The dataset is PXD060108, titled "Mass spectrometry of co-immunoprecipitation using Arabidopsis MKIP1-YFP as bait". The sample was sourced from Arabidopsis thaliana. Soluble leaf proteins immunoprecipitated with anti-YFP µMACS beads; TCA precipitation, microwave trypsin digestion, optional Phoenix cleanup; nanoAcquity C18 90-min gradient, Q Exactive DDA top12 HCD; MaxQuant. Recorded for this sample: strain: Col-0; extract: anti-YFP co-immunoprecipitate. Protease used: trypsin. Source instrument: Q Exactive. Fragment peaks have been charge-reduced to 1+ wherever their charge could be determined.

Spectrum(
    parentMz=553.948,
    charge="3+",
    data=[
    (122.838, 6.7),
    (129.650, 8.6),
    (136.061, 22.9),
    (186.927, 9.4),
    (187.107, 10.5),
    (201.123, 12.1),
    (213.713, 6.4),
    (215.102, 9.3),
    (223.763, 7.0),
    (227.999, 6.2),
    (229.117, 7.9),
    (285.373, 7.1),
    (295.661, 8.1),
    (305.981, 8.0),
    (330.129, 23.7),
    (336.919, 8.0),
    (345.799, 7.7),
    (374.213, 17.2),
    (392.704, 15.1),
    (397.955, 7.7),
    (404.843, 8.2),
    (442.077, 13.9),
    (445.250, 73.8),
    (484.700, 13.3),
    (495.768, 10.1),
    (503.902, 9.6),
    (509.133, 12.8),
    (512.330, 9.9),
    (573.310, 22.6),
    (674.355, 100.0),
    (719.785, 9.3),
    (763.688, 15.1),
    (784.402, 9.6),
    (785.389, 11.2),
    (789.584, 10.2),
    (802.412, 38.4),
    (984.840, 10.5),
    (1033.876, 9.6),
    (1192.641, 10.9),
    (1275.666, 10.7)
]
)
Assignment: VDDLSSQLQTQAAQR
Est. probability: 99%
Formula: C67H114N22O27 | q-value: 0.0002
Peak annotations:
187.107 a2
201.123 internal-LS
215.102 b2
229.117 internal-DL
330.129 b3
374.213 y3
392.704 y7-H2O^2
445.250 y4
573.310 y5
674.355 y6
784.402 y7-H2O
785.389 y7-NH3
802.412 y7